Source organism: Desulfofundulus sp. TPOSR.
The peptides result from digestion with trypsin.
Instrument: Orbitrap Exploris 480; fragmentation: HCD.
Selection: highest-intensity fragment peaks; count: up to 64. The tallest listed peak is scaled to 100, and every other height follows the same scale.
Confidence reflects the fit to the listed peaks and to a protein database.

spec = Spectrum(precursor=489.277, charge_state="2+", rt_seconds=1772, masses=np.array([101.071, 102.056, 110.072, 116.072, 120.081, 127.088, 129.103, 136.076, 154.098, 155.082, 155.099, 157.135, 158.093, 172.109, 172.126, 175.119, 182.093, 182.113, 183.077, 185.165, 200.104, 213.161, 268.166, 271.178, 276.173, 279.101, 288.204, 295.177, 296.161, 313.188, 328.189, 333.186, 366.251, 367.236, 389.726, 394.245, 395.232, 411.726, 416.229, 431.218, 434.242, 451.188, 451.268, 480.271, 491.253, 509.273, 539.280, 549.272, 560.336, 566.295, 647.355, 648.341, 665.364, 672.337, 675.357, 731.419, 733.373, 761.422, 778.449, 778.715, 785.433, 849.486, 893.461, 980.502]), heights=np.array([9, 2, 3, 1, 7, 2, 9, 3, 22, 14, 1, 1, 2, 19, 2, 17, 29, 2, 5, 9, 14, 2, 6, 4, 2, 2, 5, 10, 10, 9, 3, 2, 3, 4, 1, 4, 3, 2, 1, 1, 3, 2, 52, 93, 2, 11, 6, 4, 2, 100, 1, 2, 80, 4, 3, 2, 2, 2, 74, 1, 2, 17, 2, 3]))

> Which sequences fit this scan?
QALVDYLR
Match probability: 99%

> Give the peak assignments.
175.119  y1
288.204  y2
451.268  y3
566.295  y4
665.364  y5
333.186  y5²⁺
778.449  y6
389.726  y6²⁺
849.486  y7
200.104  b2
313.188  b3
158.093  y1-NH3
271.178  y2-NH3
434.242  y3-NH3
549.272  y4-NH3
647.355  y5-H2O
648.341  y5-NH3
761.422  y6-NH3
182.093  b2-H2O
183.077  b2-NH3
295.177  b3-H2O
296.161  b3-NH3
394.245  b4-H2O
395.232  b4-NH3
509.273  b5-H2O
672.337  b6-H2O
101.071  a1
172.109  a2
480.271  precursor-H2O²⁺
185.165  int. LV-CO
213.161  int. LV
279.101  int. DY
328.189  int. LVD
491.253  int. LVDY
136.076  immonium Y

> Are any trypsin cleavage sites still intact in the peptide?
No site was missed.

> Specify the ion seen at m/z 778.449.
m/z 778.449: y6, the last 6 residues (LVDYLR), charge 1+.